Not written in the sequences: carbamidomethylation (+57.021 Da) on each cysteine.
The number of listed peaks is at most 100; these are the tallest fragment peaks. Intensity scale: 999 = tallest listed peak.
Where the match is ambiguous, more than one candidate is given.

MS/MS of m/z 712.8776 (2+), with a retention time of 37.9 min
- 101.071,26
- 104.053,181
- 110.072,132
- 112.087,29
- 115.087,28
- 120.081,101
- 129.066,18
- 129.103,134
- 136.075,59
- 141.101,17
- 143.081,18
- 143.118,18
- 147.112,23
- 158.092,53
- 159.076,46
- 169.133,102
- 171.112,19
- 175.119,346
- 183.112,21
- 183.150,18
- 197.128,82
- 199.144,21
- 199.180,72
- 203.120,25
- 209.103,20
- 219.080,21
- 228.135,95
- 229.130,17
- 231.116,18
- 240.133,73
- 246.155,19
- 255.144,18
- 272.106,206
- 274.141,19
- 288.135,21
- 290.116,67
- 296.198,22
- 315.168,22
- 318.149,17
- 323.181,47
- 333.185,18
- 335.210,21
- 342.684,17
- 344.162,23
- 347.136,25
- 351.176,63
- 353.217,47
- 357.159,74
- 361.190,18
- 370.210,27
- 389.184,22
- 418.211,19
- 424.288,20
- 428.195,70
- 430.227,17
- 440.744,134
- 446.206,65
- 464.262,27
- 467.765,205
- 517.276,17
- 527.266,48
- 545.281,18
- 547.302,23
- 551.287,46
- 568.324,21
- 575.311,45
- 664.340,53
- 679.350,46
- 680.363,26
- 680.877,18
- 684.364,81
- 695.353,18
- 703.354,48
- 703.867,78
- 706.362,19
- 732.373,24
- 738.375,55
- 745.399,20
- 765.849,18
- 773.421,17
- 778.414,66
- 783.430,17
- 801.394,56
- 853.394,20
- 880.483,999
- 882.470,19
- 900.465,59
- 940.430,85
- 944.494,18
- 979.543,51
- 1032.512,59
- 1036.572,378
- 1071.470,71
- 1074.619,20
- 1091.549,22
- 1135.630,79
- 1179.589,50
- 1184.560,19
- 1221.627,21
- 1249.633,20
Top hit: ASMVGVPVHCLVR
ID confidence: high, 99%
Calculated monoisotopic mass: 1423.7428 Da
Precursor mass error: -1.5 ppm
Explained intensity: 59%
Cleavages seen: 9 of 12
Protein: Polyphosphate kinase (ppk, Q0RDL0)
Protein positions: 593-605
Neutral mass: 1423.741 Da
Stretches of unproven order: A1-S2, C10-V12
Ion assignments:
immonium M 104.053
immonium H 110.072
immonium R-17 112.087
y1-17 158.092
b2 159.076
int(VP-28) 169.133
y1 175.119
int(VP) 197.128
int(MV-28) 203.120
int(SM) 219.080
int(MV) 231.116
b3-18 272.106
int(MVG) 288.135
b3 290.116
int(VPV) 296.198
int(SMV) 318.149
int(VGVP) 353.217
a4 361.190
b4 389.184
a5 418.211
b5-18 428.195
y7(2+) 440.744
b5 446.206
a6 517.276
b6-18 527.266
b6 545.281
y4 547.302
y10(2+) 568.324
y5 684.364
p-18(2+) 703.867
y6 783.430
y7 880.483
y8 979.543
y9 1036.572
y10 1135.630

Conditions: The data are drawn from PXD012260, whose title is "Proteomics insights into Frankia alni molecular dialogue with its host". Source organism: Frankia alni ACN14a. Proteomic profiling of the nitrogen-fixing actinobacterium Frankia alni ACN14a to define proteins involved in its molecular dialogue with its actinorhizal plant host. Recorded for this sample: strain: ACN14a. The protein sample was treated with trypsin for digestion. Instrument = Q Exactive.